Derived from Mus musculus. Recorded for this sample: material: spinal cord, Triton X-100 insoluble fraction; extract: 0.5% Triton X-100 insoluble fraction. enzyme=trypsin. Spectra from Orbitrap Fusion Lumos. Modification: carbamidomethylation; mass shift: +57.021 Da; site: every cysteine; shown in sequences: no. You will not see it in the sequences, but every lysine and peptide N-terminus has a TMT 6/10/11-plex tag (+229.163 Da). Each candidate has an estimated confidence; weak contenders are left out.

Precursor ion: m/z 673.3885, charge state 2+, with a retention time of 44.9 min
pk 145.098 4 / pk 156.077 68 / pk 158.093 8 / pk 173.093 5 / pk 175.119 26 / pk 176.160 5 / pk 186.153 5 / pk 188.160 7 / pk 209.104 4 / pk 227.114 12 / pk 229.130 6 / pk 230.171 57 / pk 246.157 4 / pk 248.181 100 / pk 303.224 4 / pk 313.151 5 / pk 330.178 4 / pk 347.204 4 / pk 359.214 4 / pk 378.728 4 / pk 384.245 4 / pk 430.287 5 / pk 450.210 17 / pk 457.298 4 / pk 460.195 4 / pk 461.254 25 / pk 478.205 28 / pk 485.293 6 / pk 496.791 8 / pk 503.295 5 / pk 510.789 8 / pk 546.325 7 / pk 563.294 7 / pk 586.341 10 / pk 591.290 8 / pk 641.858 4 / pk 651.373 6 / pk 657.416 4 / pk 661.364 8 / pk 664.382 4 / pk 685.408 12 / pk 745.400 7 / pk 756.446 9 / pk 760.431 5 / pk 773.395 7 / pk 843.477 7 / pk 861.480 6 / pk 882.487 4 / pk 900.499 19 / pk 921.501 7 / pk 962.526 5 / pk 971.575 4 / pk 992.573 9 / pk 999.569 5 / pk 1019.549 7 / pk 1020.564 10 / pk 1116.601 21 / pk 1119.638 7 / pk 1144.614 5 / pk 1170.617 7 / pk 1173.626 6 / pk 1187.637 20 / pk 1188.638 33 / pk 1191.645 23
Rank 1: PGTTVASGVTAR
How sure: secure, 99%
Lower-ranked matches: n/a
Calculated mass: 1344.7564 Da
Intensity explained: 31%
Bonds covered: 11 of 11
Protein: TBC1 domain family member 10B (Tbc1d10b, Q8BHL3)
Protein positions: 159-170
Precursor neutral mass: 1344.762 Da
Order not fixed by the main ion series: none
Assigned peaks: y1 175.12, y2 246.16, y3 347.20, y5 503.30, y7 661.36, y8 760.43, y9 861.48, y10 962.53, y11 1019.55, b2 384.25, b3 485.29, b4 586.34, b5 685.41, b6 756.45, b7 843.48, b8 900.50, b9 999.57, y1-NH3 158.09, y2-NH3 229.13, y3-NH3 330.18, b8-H2O 882.49, a3 457.30, a5 657.42, a9 971.58, p-H2O^2 664.38, intact tag 230.17